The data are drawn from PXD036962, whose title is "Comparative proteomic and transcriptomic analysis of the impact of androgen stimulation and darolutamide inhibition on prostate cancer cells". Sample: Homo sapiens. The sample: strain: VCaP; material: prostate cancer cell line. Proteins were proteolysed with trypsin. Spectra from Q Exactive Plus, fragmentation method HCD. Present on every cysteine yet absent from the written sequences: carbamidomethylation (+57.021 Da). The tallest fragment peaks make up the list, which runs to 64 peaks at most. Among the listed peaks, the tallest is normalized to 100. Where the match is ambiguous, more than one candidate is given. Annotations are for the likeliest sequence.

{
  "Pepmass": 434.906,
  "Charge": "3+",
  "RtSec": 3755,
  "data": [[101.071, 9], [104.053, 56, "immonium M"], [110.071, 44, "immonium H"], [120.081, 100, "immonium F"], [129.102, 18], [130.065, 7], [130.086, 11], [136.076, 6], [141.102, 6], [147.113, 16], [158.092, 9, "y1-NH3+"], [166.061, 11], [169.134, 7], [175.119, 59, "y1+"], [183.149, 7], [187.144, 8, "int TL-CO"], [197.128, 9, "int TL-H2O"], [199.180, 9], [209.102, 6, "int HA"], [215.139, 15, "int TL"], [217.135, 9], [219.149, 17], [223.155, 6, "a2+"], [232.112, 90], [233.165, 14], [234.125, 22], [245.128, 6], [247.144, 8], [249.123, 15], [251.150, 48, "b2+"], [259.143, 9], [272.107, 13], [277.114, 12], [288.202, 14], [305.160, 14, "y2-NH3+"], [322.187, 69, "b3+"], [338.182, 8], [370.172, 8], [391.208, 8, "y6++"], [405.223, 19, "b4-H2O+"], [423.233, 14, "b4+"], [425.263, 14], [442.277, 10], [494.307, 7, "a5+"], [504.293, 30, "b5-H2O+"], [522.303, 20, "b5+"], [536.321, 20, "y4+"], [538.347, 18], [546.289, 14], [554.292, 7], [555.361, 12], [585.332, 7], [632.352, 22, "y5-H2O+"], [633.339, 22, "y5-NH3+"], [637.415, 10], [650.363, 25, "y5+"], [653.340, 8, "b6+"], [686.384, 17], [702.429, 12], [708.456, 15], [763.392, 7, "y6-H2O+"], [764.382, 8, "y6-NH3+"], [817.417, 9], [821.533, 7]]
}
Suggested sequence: LHATVMNTLFR
P(correct): 99%
Molecular formula: C58H95N17O15S | Explained intensity: 56% | Cleavages seen: 7 of 10 | Protein's organism: Homo sapiens